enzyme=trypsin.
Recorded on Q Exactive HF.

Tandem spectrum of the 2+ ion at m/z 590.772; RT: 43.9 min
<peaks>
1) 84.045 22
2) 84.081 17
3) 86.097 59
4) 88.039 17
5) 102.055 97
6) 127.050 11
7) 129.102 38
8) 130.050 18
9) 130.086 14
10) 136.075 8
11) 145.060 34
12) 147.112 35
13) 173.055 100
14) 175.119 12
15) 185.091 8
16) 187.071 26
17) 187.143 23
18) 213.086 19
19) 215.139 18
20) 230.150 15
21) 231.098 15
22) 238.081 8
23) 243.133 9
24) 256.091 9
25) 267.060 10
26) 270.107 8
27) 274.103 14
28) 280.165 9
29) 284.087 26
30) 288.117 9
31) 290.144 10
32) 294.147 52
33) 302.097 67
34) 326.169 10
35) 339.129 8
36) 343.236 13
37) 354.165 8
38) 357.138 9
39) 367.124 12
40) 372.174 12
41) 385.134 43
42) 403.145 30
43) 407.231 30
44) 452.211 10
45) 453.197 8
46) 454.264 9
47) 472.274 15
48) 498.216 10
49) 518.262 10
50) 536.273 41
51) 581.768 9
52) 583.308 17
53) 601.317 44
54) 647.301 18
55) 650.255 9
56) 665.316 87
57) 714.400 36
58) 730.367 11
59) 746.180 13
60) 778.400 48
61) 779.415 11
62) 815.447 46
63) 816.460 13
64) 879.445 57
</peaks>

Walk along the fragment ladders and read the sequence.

Charge 2+ and m/z 590.772 put the neutral mass of the precursor at 1179.529 Da.

With water plus a proton (19.018) as the starting point, the y ladder from the C-terminus reads:
y1 147.112: +128.094 = K
y2 294.147: +147.035 = M(+15.99)
y3 407.231: +113.084 = L/I
y4 536.273: +129.042 = E
y5 665.316: +129.043 = E
y6 778.400: +113.084 = L/I
y7 879.445: +101.045 = T
End of the y ladder to MH+: 301.09 = a mass that would fit D + W

b series (read from the N-terminus; start 1.007, a proton):
b2 173.055: +172.048 = a mass that would fit D + G
b3 302.097: +129.042 = E
b4 403.145: +101.048 = T

Putting the steps together: <gap 172.048>ETLEELM[Oxidation]K. This is not a full sequence. L = Leu or Ile.

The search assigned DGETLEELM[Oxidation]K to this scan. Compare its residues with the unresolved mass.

172.048 = DG (calculated 172.048)
Calculated mass 1179.533 Da; observed 1179.529 Da.

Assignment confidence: 99%
What each peak is: 84.045 (immonium E-H2O), 84.081 (immonium K-NH3), 86.097 (immonium L/I), 88.039 (a1), 102.055 (immonium E), 129.102 (y1-H2O), 130.086 (y1-NH3), 145.060 (a2), 147.112 (y1), 173.055 (b2), 187.071 (internal GE), 187.143 (internal TL-CO), 213.086 (internal ET-H2O), 215.139 (internal TL), 230.150 (y2-CH4SO), 231.098 (internal ET), 243.133 (internal LE), 270.107 (internal GET-H2O), 274.103 (a3), 284.087 (b3-H2O), 288.117 (internal GET), 294.147 (y2), 302.097 (b3), 343.236 (y3-CH4SO), 354.165 (internal LEE-H2O), 372.174 (internal LEE), 385.134 (b4-H2O), 403.145 (b4), 407.231 (y3), 472.274 (y4-CH4SO), 498.216 (b5-H2O), 518.262 (y4-H2O), 536.273 (y4), 581.768 (precursor-H2O++), 601.317 (y5-CH4SO), 647.301 (y5-H2O), 665.316 (y5), 714.400 (y6-CH4SO), 778.400 (y6), 815.447 (y7-CH4SO), 879.445 (y7)